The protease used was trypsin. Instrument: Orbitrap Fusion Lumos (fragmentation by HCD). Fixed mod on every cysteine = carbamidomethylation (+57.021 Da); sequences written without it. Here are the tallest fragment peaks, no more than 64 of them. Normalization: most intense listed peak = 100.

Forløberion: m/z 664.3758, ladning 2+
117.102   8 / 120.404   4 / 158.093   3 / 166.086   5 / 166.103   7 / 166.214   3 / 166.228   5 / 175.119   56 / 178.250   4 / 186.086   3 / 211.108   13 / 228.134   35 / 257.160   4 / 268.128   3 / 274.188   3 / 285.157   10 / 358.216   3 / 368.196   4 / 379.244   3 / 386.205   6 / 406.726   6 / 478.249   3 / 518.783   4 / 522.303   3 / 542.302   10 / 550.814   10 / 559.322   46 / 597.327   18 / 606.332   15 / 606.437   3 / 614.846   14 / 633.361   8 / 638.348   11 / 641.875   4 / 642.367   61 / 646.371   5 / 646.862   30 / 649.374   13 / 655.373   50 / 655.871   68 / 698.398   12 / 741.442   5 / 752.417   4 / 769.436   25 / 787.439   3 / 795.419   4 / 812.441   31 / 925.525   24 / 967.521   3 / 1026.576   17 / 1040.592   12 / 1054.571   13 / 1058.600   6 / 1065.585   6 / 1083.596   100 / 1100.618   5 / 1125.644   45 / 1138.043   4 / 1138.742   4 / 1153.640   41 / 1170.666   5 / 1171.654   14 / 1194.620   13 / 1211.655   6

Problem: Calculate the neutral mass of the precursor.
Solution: 1326.737 Da, calculated as (m/z − 1.00728) × 2.

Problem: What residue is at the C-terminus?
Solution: R, that is, arginine.

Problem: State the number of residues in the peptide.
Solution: 12 residues in total.

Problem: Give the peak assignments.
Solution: 175.12 -> y1 | 274.19 -> y2 | 559.32 -> y5 | 358.22 -> y6²⁺ | 522.30 -> y9²⁺ | 1100.62 -> y10 | 550.81 -> y10²⁺ | 614.85 -> y11²⁺ | 228.13 -> b2 | 285.16 -> b3 | 386.21 -> b4 | 769.44 -> b7 | 967.52 -> b9 | 1054.57 -> b10 | 1153.64 -> b11 | 158.09 -> y1-NH3 | 542.30 -> y5-NH3 | 698.40 -> y6-NH3 | 812.44 -> y7-NH3 | 406.73 -> y7-NH3²⁺ | 925.53 -> y8-NH3 | 1026.58 -> y9-NH3 | 1083.60 -> y10-NH3 | 1211.66 -> y11-NH3 | 606.33 -> y11-NH3²⁺ | 211.11 -> b2-NH3 | 268.13 -> b3-NH3 | 368.20 -> b4-H2O | 752.42 -> b7-NH3 | 518.78 -> b10-H2O²⁺ | 257.16 -> a3 | 741.44 -> a7 | 1125.64 -> a11 | 655.37 -> p-H2O²⁺ | 655.87 -> p-NH3²⁺ | 186.09 -> internal QG

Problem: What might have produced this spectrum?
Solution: VQGTLNRPTSVR
ID confidence: very high, 99%

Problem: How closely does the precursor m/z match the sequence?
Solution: Calc. m/z 664.3757, error +0.2 ppm.

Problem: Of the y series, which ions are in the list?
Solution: y1, y2, y5, y6, y9, y10 and y11.

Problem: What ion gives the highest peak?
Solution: Peak at m/z 1083.596, assigned y10-NH3: the last 10 residues (GTLNRPTSVR), charge 1+ after loss of ammonia.